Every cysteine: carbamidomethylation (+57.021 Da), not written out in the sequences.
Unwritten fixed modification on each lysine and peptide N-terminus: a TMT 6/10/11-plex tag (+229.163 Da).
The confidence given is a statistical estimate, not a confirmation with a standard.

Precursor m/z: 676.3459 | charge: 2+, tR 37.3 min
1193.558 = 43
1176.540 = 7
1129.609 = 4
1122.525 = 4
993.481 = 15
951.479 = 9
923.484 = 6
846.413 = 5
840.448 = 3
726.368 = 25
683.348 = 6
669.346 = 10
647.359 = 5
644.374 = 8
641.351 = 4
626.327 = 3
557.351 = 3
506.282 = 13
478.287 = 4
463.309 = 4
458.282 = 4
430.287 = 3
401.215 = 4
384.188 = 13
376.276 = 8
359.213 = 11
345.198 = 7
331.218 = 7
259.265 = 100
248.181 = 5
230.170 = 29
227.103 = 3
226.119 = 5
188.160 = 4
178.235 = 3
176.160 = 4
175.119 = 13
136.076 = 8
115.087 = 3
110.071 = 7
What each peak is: 136.076 imm. Y | 175.119 y1 | 230.170 tag ion | 331.218 a1 | 359.213 b1 | 384.188 y3-NH3 | 401.215 y3 | 478.287 a2 | 506.282 b2 | 626.327 y5 | 641.351 a3 | 669.346 b3 | 683.348 y6 | 726.368 b4 | 846.413 y7 | 923.484 a6 | 951.479 b6 | 993.481 y8
Sequence: EFYGPQPER 99%
Mods: only the fixed ones | Calculated mass: 1350.6771 Da | Precursor error: +0.1 ppm | Matched intensity: 44% | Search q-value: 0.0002 | Species: Bacillus subtilis | Measured neutral mass: 1350.677 Da | Residues whose order the peaks leave open: P5-Q6, P7-E8

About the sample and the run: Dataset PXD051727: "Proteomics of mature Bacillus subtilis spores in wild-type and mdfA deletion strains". The material is from Bacillus subtilis PY79. Conditions of this sample: strain: PY79; material: mature spores; extract: high pH reversed-phase peptide fraction; fraction: 2. Cleavage enzyme: trypsin. Spectra from Orbitrap Fusion.